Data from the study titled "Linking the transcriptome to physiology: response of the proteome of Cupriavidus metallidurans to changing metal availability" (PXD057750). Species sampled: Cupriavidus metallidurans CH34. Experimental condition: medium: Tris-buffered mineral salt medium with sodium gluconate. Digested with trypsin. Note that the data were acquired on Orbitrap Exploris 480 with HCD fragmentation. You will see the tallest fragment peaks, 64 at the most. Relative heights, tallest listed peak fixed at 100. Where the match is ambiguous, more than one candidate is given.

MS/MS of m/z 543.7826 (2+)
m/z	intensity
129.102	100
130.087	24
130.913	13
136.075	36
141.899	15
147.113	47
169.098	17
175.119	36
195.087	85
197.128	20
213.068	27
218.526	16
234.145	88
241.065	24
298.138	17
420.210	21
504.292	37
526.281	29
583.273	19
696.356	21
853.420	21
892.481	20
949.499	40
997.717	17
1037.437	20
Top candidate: HGPVLYADSK 0.99
Elemental formula: C49H75N13O15 | Explained intensity: 71% | Cleavages seen: 7 of 9 | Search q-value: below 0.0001 | Measured neutral mass: 1085.551 Da
Identified fragments:
129.102: y1-H2O
130.087: y1-NH3
136.075: immonium Y
147.113: y1
195.087: b2
197.128: int PV
234.145: y2
420.210: y4
504.292: b5
583.273: y5
696.356: y6
853.420: b8
892.481: y8
949.499: y9